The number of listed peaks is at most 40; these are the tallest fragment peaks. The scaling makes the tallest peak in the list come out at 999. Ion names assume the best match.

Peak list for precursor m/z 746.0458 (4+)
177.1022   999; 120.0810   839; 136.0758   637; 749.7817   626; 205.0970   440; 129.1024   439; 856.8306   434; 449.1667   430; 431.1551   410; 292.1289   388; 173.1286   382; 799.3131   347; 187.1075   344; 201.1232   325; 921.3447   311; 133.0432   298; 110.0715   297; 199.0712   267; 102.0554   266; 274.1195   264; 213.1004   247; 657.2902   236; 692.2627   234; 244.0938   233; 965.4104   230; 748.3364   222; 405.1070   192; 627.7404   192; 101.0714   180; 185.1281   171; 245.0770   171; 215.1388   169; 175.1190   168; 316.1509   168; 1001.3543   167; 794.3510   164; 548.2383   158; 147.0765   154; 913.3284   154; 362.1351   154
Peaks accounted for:
y2	213.1004
y5	657.2902
y6	794.3510
y8	965.4104
y10^2+	627.7404
y11^2+	692.2627
y12^2+	749.7817
y13^2+	799.3131
y14^2+	856.8306
y15^2+	921.3447
y16^2+	1001.3543
b2	205.0970
b3	292.1289
b3-H2O	274.1195
a2	177.1022
internal-SL-CO	173.1286
internal-SL	201.1232
internal-DQ	244.0938
internal-ED	245.0770
internal-SLD	316.1509
internal-C[Carbamidomethyl]ED	405.1070
immonium Q	101.0714
immonium E	102.0554
immonium H	110.0715
immonium F	120.0810
immonium C(cam)	133.0432
Possible peptides:
1) GFSLDQTGSSC[Carbamidomethyl]EDVDEC[Carbamidomethyl]EGNHRC[Carbamidomethyl]QHG 99%
Monoisotopic mass: 2980.1406 Da; Precursor error: +4.5 ppm; Source protein: Fibrillin-1 (FBN1, P35555); Location: 2555-2580; Taxon: Homo sapiens; Observed mass: 2980.154 Da; Residues the ladder does not order: G1-F2, L4-S10, C17-E18, G19-N20, R22-Q24, H25-G26

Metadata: The sample material stems from Homo sapiens. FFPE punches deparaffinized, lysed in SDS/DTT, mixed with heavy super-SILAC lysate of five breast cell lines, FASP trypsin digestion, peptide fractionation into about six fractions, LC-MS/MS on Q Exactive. Sample details: material: breast tumour tissue (FFPE) spiked with super-SILAC mix. The fragments were produced by HCD.